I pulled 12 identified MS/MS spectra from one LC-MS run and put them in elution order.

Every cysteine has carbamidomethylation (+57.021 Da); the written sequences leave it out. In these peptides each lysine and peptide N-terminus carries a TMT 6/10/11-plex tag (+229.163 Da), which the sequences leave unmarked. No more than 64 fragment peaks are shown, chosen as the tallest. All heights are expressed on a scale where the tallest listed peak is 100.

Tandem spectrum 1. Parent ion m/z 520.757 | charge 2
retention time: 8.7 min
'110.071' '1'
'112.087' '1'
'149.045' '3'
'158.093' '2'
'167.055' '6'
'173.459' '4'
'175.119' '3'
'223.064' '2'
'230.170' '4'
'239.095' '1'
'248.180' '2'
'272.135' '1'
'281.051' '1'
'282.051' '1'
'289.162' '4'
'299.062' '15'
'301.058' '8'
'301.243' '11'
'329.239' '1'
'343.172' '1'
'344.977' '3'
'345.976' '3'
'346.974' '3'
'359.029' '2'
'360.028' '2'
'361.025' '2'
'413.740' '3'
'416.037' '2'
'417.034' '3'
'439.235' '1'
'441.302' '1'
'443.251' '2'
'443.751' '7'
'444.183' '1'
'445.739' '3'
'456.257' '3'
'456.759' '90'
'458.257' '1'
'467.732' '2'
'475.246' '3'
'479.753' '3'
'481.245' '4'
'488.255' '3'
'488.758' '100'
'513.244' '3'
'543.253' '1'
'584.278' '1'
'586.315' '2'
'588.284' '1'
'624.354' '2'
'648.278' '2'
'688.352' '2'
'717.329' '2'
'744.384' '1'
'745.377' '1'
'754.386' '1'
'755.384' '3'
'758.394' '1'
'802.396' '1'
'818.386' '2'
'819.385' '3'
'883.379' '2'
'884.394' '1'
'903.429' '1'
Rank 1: VM(+15.99)M(+15.99)EGGR (strong)
Monoisotopic mass: 1039.4993 Da
Share of listed intensity explained: 38%
Bonds covered: 3 of 6
Stretches of unproven order: M2-E4
Fragment annotation:
| m/z | ion |
|---|---|
| 175.119 | y(1) |
| 289.162 | y(3) |
| 329.239 | b(1) |
| 158.093 | y(1)-NH3 |
| 272.135 | y(3)-NH3 |
| 648.278 | y(6)-CH4SO |
| 458.257 | b(2)-H2O |
| 688.352 | b(4)-CH4SO |
| 745.377 | b(5)-CH4SO |
| 802.396 | b(6)-CH4SO |
| 301.243 | a(1) |
| 488.758 | precursor-CH4SO++ |
| 112.087 | immonium R-NH3 |
| 230.170 | cleaved tag |

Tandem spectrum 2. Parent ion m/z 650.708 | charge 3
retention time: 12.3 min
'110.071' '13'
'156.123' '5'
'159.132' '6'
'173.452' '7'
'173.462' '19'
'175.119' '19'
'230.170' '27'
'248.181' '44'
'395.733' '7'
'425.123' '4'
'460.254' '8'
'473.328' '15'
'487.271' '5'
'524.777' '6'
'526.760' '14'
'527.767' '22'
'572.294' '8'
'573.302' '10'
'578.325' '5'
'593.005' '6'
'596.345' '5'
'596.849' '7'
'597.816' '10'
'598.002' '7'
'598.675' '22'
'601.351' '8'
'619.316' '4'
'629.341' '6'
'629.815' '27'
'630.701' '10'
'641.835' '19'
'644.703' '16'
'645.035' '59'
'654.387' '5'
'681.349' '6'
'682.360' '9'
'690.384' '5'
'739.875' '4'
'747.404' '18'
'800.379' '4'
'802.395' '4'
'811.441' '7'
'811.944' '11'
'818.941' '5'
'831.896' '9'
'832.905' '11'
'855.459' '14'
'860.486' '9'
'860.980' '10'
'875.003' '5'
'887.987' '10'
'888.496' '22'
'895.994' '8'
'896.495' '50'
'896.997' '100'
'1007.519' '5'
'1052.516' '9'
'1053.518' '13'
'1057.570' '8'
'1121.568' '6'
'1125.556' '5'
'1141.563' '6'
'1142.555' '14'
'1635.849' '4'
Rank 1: VSKEEEEKER (very strong)
Monoisotopic mass: 1949.1038 Da
Share of listed intensity explained: 21%
Bonds covered: 5 of 9
From protein: Ribonucleoside-diphosphate reductase large subunit (RRM1, P23921)
Stretches of unproven order: S2-E4, E7-E9
Fragment annotation:
| m/z | ion |
|---|---|
| 175.119 | y(1) |
| 395.733 | y(4)++ |
| 460.254 | y(5)++ |
| 524.777 | y(6)++ |
| 811.441 | y(9)++ |
| 888.496 | b(9)++ |
| 644.703 | precursor-H2O+++ |
| 645.035 | precursor-NH3+++ |
| 230.170 | cleaved tag |
| 811.944 | y(9)++ isotope |

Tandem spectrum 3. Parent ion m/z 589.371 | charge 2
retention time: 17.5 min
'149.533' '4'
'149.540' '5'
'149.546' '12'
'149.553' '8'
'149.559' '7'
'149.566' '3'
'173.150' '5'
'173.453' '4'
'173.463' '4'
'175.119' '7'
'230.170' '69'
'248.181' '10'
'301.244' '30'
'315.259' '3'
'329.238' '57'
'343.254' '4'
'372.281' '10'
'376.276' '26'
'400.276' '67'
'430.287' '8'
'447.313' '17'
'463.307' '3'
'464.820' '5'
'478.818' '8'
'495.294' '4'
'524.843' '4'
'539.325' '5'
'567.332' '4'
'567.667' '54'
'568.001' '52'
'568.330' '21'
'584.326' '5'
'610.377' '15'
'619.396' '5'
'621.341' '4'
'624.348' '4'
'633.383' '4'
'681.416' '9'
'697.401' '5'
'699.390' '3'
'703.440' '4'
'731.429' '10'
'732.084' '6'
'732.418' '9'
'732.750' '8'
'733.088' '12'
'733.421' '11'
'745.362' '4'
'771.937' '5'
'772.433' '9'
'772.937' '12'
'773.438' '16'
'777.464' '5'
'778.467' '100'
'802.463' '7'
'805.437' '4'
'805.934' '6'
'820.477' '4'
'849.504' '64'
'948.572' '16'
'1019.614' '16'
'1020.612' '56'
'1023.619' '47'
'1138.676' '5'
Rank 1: VAPAYAK (very strong)
Monoisotopic mass: 1176.7272 Da
Share of listed intensity explained: 48%
Bonds covered: 6 of 6
From protein: Atrial natriuretic peptide receptor 3 (NPR3, P17342)
Stretches of unproven order: none
Fragment annotation:
| m/z | ion |
|---|---|
| 376.276 | y(1) |
| 447.313 | y(2) |
| 610.377 | y(3) |
| 681.416 | y(4) |
| 778.467 | y(5) |
| 849.504 | y(6) |
| 329.238 | b(1) |
| 400.276 | b(2) |
| 731.429 | b(5) |
| 802.463 | b(6) |
| 430.287 | y(2)-NH3 |
| 301.244 | a(1) |
| 372.281 | a(2) |
| 230.170 | cleaved tag |

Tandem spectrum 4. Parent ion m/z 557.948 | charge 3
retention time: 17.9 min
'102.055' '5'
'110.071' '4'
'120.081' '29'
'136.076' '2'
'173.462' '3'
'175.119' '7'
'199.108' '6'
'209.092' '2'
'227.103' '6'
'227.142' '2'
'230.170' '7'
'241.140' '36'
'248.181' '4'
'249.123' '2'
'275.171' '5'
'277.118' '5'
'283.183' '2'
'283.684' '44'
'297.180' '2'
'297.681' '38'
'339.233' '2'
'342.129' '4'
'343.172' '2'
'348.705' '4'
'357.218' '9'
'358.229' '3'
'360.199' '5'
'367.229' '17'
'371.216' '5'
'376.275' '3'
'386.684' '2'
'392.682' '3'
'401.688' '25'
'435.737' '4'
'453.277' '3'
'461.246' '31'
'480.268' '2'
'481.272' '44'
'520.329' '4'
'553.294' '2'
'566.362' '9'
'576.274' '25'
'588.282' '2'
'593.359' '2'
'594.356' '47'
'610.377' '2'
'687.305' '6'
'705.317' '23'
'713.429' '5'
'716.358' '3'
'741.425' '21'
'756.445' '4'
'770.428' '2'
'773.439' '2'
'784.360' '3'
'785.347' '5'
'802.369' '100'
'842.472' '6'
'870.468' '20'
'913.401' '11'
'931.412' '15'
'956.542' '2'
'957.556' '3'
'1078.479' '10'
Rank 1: HNLFEPEDTGQR (very strong)
Monoisotopic mass: 1670.8215 Da
Share of listed intensity explained: 84%
Bonds covered: 10 of 11
From protein: Kallikrein-2 (KLK2, P20151)
Stretches of unproven order: G10-Q11
Fragment annotation:
| m/z | ion |
|---|---|
| 175.119 | y(1) |
| 360.199 | y(3) |
| 461.246 | y(4) |
| 576.274 | y(5) |
| 705.317 | y(6) |
| 802.369 | y(7) |
| 401.688 | y(7)++ |
| 931.412 | y(8) |
| 1078.479 | y(9) |
| 367.229 | b(1) |
| 481.272 | b(2) |
| 241.140 | b(2)++ |
| 594.356 | b(3) |
| 297.681 | b(3)++ |
| 741.425 | b(4) |
| 371.216 | b(4)++ |
| 870.468 | b(5) |
| 435.737 | b(5)++ |
| 343.172 | y(3)-NH3 |
| 687.305 | y(6)-H2O |
| 784.360 | y(7)-H2O |
| 785.347 | y(7)-NH3 |
| 392.682 | y(7)-H2O++ |
| 913.401 | y(8)-H2O |
| 339.233 | a(1) |
| 453.277 | a(2) |
| 566.362 | a(3) |
| 713.429 | a(4) |
| 842.472 | a(5) |
| 199.108 | int EP-CO |
| 209.092 | int EP-H2O |
| 227.103 | int EP |
| 249.123 | int FE-CO |
| 277.118 | int FE |
| 342.129 | int PED |
| 102.055 | immonium E |
| 110.071 | immonium H |
| 120.081 | immonium F |
| 230.170 | cleaved tag |

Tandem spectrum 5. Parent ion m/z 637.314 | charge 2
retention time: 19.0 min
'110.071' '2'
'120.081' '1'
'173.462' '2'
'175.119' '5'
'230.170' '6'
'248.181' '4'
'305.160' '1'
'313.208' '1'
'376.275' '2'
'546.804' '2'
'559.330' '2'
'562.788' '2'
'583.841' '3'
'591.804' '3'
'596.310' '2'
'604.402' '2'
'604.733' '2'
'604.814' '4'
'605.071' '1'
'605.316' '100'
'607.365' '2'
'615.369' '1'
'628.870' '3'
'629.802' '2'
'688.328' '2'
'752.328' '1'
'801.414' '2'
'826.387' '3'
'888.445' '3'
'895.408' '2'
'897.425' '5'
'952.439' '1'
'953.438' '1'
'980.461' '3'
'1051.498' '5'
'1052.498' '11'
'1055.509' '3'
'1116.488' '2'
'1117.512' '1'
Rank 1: M(+15.99)AGCSLSFR (strong)
Monoisotopic mass: 1272.6158 Da
Share of listed intensity explained: 65%
Bonds covered: 5 of 8
Stretches of unproven order: G3-S5, L6-S7
Fragment annotation:
| m/z | ion |
|---|---|
| 175.119 | y(1) |
| 826.387 | y(7) |
| 897.425 | y(8) |
| 752.328 | b(5) |
| 952.439 | b(7) |
| 305.160 | y(2)-NH3 |
| 688.328 | b(5)-CH4SO |
| 801.414 | b(6)-CH4SO |
| 888.445 | b(7)-CH4SO |
| 605.316 | precursor-CH4SO++ |
| 120.081 | immonium F |
| 230.170 | cleaved tag |
| 953.438 | b(7) isotope |

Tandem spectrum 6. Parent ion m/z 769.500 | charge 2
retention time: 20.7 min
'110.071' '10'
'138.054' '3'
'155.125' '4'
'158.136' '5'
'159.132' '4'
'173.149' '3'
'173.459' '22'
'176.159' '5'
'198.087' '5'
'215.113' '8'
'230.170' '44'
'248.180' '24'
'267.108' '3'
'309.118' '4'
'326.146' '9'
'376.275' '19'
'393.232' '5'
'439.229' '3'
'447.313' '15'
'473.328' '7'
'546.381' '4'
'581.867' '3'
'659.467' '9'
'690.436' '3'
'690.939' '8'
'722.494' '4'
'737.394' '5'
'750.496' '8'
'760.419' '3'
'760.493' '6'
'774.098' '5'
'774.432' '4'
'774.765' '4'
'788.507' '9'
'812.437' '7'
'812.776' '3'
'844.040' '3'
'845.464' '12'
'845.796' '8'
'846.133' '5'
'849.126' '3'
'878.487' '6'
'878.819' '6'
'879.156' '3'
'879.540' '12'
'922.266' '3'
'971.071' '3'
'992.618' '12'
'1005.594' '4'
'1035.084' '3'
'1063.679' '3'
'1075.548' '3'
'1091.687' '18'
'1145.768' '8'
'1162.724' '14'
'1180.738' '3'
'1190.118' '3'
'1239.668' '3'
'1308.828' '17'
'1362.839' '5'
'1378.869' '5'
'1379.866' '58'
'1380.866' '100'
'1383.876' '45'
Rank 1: YKELVAK (very strong)
Monoisotopic mass: 1536.9848 Da
Share of listed intensity explained: 29%
Bonds covered: 6 of 6
From protein: Histamine N-methyltransferase (HNMT, P50135)
Stretches of unproven order: none
Fragment annotation:
| m/z | ion |
|---|---|
| 376.275 | y(1) |
| 447.313 | y(2) |
| 546.381 | y(3) |
| 659.467 | y(4) |
| 788.507 | y(5) |
| 1145.768 | y(6) |
| 393.232 | b(1) |
| 750.496 | b(2) |
| 879.540 | b(3) |
| 992.618 | b(4) |
| 1091.687 | b(5) |
| 1162.724 | b(6) |
| 581.867 | b(6)++ |
| 722.494 | a(2) |
| 760.493 | precursor-H2O++ |
| 230.170 | cleaved tag |

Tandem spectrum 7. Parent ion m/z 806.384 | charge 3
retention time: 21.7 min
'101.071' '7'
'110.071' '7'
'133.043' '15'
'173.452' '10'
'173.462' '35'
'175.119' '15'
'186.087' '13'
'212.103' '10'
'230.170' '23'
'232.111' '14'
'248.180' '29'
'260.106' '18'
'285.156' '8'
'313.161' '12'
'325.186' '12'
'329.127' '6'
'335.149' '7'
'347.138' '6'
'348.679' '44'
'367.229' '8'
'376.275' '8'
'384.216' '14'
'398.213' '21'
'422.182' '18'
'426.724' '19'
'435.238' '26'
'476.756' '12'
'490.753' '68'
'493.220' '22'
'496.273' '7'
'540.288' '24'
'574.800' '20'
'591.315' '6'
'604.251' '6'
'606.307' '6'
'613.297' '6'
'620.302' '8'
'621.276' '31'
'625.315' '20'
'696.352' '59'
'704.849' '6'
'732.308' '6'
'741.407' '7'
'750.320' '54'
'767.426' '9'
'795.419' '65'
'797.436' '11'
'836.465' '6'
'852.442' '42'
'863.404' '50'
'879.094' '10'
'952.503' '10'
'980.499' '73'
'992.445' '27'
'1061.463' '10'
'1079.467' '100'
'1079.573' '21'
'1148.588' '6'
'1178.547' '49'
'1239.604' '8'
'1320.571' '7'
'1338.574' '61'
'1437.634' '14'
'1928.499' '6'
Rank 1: HEEAVGQVCVSELEQASCR (very strong)
Monoisotopic mass: 2416.1314 Da
Share of listed intensity explained: 75%
Bonds covered: 17 of 18
From protein: Cilia- and flagella-associated protein 46 (CFAP46, Q8IYW2)
Stretches of unproven order: V10-S11
Fragment annotation:
| m/z | ion |
|---|---|
| 175.119 | y(1) |
| 335.149 | y(2) |
| 422.182 | y(3) |
| 493.220 | y(4) |
| 621.276 | y(5) |
| 750.320 | y(6) |
| 863.404 | y(7) |
| 992.445 | y(8) |
| 1178.547 | y(10) |
| 1338.574 | y(11) |
| 1437.634 | y(12) |
| 367.229 | b(1) |
| 496.273 | b(2) |
| 625.315 | b(3) |
| 313.161 | b(3)++ |
| 696.352 | b(4) |
| 348.679 | b(4)++ |
| 795.419 | b(5) |
| 398.213 | b(5)++ |
| 852.442 | b(6) |
| 426.724 | b(6)++ |
| 980.499 | b(7) |
| 490.753 | b(7)++ |
| 1079.573 | b(8) |
| 540.288 | b(8)++ |
| 1239.604 | b(9) |
| 620.302 | b(9)++ |
| 604.251 | y(5)-NH3 |
| 732.308 | y(6)-H2O |
| 1061.463 | y(9)-H2O |
| 1320.571 | y(11)-H2O |
| 767.426 | a(5) |
| 952.503 | a(7) |
| 186.087 | int GQ |
| 232.111 | int VC-CO |
| 260.106 | int VC |
| 285.156 | int VGQ |
| 329.127 | int CVS-H2O |
| 347.138 | int CVS |
| 101.071 | immonium Q |
| 110.071 | immonium H |
| 133.043 | immonium C(cam) |
| 230.170 | cleaved tag |

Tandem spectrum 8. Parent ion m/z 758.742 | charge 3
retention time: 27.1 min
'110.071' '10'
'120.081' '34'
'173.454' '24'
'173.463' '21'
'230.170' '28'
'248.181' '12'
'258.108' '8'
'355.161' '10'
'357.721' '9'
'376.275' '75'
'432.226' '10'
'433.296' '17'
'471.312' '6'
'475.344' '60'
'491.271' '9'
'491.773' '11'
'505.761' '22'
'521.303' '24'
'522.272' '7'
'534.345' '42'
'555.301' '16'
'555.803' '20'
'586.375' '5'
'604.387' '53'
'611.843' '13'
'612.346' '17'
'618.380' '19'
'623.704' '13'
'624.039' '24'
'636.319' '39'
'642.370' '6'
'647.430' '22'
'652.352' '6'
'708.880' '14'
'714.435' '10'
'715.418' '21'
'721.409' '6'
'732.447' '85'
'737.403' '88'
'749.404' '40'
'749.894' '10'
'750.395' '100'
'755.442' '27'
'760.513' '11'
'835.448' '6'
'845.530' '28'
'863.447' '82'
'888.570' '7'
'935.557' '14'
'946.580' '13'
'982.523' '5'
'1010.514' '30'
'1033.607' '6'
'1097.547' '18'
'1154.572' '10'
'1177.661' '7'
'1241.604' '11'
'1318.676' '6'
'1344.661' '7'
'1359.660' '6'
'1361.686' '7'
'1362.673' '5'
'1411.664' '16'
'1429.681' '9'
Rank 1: EYNLNFSGSSTIQEVK (very strong)
Monoisotopic mass: 2273.1945 Da
Share of listed intensity explained: 52%
Bonds covered: 14 of 15
From protein: FAS-associated factor 1 (FAF1, Q9UNN5)
Stretches of unproven order: E1-Y2
Fragment annotation:
| m/z | ion |
|---|---|
| 376.275 | y(1) |
| 475.344 | y(2) |
| 604.387 | y(3) |
| 732.447 | y(4) |
| 845.530 | y(5) |
| 946.580 | y(6) |
| 1033.607 | y(7) |
| 1177.661 | y(9) |
| 522.272 | b(2) |
| 636.319 | b(3) |
| 749.404 | b(4) |
| 863.447 | b(5) |
| 1010.514 | b(6) |
| 1097.547 | b(7) |
| 1154.572 | b(8) |
| 1241.604 | b(9) |
| 1429.681 | b(11) |
| 586.375 | y(3)-H2O |
| 714.435 | y(4)-H2O |
| 715.418 | y(4)-NH3 |
| 357.721 | y(4)-H2O++ |
| 1411.664 | b(11)-H2O |
| 721.409 | a(4) |
| 835.448 | a(5) |
| 982.523 | a(6) |
| 258.108 | int QE |
| 120.081 | immonium F |
| 230.170 | cleaved tag |

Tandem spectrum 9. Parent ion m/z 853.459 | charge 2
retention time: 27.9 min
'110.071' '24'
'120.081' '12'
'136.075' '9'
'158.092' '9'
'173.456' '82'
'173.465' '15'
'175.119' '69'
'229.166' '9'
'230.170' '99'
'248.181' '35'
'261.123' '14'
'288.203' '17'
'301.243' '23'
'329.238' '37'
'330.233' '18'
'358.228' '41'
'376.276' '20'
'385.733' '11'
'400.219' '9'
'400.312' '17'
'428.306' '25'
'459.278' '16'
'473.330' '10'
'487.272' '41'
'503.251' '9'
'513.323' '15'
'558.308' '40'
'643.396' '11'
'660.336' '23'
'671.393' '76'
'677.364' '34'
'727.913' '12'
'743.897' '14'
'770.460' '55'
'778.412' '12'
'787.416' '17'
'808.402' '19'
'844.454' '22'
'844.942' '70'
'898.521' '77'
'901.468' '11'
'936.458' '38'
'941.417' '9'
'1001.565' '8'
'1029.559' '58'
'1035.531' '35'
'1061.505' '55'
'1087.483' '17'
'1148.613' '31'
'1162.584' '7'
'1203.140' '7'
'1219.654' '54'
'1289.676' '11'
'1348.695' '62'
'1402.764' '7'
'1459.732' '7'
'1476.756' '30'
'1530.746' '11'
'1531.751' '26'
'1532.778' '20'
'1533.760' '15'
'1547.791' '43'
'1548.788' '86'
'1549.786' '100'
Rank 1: QEALVQMPYLER (very strong)
Monoisotopic mass: 1704.9072 Da
Share of listed intensity explained: 56%
Bonds covered: 10 of 11
From protein: Leucine-rich repeat-containing protein 23 (LRRC23, Q53EV4)
Stretches of unproven order: P8-Y9
Fragment annotation:
| m/z | ion |
|---|---|
| 175.119 | y(1) |
| 677.364 | y(5) |
| 808.402 | y(6) |
| 936.458 | y(7) |
| 1035.531 | y(8) |
| 1148.613 | y(9) |
| 1219.654 | y(10) |
| 1348.695 | y(11) |
| 358.228 | b(1) |
| 487.272 | b(2) |
| 558.308 | b(3) |
| 671.393 | b(4) |
| 770.460 | b(5) |
| 898.521 | b(6) |
| 1029.559 | b(7) |
| 1289.676 | b(9) |
| 1402.764 | b(10) |
| 158.092 | y(1)-NH3 |
| 400.219 | y(3)-NH3 |
| 660.336 | y(5)-NH3 |
| 330.233 | a(1) |
| 459.278 | a(2) |
| 643.396 | a(4) |
| 1001.565 | a(7) |
| 844.454 | precursor-H2O++ |
| 844.942 | precursor-NH3++ |
| 261.123 | int PY |
| 503.251 | int PYLE |
| 136.075 | immonium Y |
| 230.170 | cleaved tag |

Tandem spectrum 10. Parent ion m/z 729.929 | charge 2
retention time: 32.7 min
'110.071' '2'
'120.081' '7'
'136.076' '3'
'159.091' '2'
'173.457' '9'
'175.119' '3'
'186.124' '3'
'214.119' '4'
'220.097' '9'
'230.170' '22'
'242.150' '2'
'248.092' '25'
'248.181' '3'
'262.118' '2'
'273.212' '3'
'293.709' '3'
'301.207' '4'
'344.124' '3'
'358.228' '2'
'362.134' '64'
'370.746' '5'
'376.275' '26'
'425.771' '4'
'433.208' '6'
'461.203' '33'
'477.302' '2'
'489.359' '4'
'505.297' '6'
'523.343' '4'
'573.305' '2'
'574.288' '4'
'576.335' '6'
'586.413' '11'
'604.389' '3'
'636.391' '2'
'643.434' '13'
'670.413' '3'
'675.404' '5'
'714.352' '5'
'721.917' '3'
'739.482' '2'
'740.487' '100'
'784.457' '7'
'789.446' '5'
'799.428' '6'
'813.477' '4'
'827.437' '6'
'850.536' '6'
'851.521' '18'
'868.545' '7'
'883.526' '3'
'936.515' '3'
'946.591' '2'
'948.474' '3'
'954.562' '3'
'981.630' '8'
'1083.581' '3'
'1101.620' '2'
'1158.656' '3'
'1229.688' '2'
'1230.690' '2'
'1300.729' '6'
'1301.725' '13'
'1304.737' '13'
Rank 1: AGFAVNFFK (very strong)
Monoisotopic mass: 1457.8437 Da
Share of listed intensity explained: 22%
Bonds covered: 8 of 8
From protein: Bone morphogenetic protein 1 (BMP1, P13497)
Stretches of unproven order: none
Fragment annotation:
| m/z | ion |
|---|---|
| 376.275 | y(1) |
| 523.343 | y(2) |
| 670.413 | y(3) |
| 784.457 | y(4) |
| 883.526 | y(5) |
| 954.562 | y(6) |
| 1101.620 | y(7) |
| 1158.656 | y(8) |
| 301.207 | b(1) |
| 358.228 | b(2) |
| 505.297 | b(3) |
| 576.335 | b(4) |
| 675.404 | b(5) |
| 789.446 | b(6) |
| 936.515 | b(7) |
| 1083.581 | b(8) |
| 273.212 | a(1) |
| 477.302 | a(3) |
| 120.081 | immonium F |
| 230.170 | cleaved tag |

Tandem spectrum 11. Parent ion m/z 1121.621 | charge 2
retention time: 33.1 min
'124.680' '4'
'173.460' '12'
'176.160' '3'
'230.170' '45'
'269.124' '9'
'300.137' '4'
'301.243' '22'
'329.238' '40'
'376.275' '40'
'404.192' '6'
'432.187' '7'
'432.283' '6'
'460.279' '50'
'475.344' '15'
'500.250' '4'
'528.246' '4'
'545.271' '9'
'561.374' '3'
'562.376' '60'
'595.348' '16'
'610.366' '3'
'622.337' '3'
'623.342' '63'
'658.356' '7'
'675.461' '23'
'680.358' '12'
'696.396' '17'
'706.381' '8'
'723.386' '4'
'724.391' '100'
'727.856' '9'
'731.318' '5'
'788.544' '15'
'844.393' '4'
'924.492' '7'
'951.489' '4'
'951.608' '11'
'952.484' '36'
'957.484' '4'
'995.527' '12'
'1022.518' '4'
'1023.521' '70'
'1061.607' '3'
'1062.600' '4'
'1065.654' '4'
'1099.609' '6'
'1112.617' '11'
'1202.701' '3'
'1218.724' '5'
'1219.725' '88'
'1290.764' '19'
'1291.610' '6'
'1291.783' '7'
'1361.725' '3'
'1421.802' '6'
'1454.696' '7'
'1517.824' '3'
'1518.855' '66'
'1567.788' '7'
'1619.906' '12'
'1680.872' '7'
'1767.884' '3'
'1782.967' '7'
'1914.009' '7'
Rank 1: VMYTPMAPGNYLISVK (very strong)
Monoisotopic mass: 2241.2307 Da
Share of listed intensity explained: 88%
Bonds covered: 14 of 15
From protein: Filamin-B (FLNB, O75369)
Stretches of unproven order: P8-G9
Fragment annotation:
| m/z | ion |
|---|---|
| 376.275 | y(1) |
| 475.344 | y(2) |
| 562.376 | y(3) |
| 675.461 | y(4) |
| 788.544 | y(5) |
| 951.608 | y(6) |
| 1065.654 | y(7) |
| 1219.725 | y(9) |
| 610.366 | y(9)++ |
| 1290.764 | y(10) |
| 1421.802 | y(11) |
| 1518.855 | y(12) |
| 1619.906 | y(13) |
| 1782.967 | y(14) |
| 1914.009 | y(15) |
| 329.238 | b(1) |
| 460.279 | b(2) |
| 623.342 | b(3) |
| 724.391 | b(4) |
| 952.484 | b(6) |
| 1023.521 | b(7) |
| 1454.696 | b(11) |
| 1567.788 | b(12) |
| 1680.872 | b(13) |
| 1202.701 | y(9)-NH3 |
| 706.381 | b(4)-H2O |
| 301.243 | a(1) |
| 432.283 | a(2) |
| 595.348 | a(3) |
| 696.396 | a(4) |
| 924.492 | a(6) |
| 995.527 | a(7) |
| 1112.617 | precursor-H2O++ |
| 269.124 | int PGN |
| 300.137 | int PMA |
| 432.187 | int PGNY |
| 545.271 | int PGNYL |
| 658.356 | int PGNYLI |
| 230.170 | cleaved tag |

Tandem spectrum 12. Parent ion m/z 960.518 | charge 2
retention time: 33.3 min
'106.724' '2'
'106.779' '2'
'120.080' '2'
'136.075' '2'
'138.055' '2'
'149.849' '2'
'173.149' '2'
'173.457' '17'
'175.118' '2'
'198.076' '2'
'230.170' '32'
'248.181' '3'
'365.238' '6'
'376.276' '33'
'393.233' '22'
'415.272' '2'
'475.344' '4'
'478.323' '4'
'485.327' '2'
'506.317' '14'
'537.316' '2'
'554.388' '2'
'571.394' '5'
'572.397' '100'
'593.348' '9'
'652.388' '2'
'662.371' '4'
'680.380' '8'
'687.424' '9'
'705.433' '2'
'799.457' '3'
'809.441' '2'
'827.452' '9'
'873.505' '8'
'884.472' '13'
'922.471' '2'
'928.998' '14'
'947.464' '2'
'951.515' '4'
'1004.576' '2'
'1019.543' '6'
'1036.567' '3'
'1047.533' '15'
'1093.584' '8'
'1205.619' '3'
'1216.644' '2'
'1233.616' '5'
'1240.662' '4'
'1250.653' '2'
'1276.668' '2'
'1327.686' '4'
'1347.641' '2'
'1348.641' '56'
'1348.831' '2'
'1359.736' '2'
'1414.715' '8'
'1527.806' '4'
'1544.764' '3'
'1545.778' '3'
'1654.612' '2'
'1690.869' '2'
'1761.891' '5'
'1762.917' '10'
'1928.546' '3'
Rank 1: YISSFGYWDPVK (very strong)
Monoisotopic mass: 1919.0235 Da
Share of listed intensity explained: 81%
Bonds covered: 11 of 11
From protein: Adenylate kinase 9 (AK9, Q5TCS8)
Stretches of unproven order: none
Fragment annotation:
| m/z | ion |
|---|---|
| 376.276 | y(1) |
| 475.344 | y(2) |
| 572.397 | y(3) |
| 687.424 | y(4) |
| 873.505 | y(5) |
| 1036.567 | y(6) |
| 1093.584 | y(7) |
| 1240.662 | y(8) |
| 1327.686 | y(9) |
| 1414.715 | y(10) |
| 1527.806 | y(11) |
| 393.233 | b(1) |
| 506.317 | b(2) |
| 593.348 | b(3) |
| 680.380 | b(4) |
| 827.452 | b(5) |
| 884.472 | b(6) |
| 1047.533 | b(7) |
| 1233.616 | b(8) |
| 1348.641 | b(9) |
| 1544.764 | b(11) |
| 554.388 | y(3)-H2O |
| 1019.543 | y(6)-NH3 |
| 662.371 | b(4)-H2O |
| 809.441 | b(5)-H2O |
| 365.238 | a(1) |
| 478.323 | a(2) |
| 652.388 | a(4) |
| 799.457 | a(5) |
| 1205.619 | a(8) |
| 951.515 | precursor-H2O++ |
| 120.080 | immonium F |
| 136.075 | immonium Y |
| 230.170 | cleaved tag |
| 1545.778 | b(11) isotope |

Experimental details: Derived from Homo sapiens. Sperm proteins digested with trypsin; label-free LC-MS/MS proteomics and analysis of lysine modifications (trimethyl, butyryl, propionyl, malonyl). The sample: material: sperm from semen; clinical group: normal. The proteins had been digested by trypsin. Measured on Orbitrap Fusion (HCD).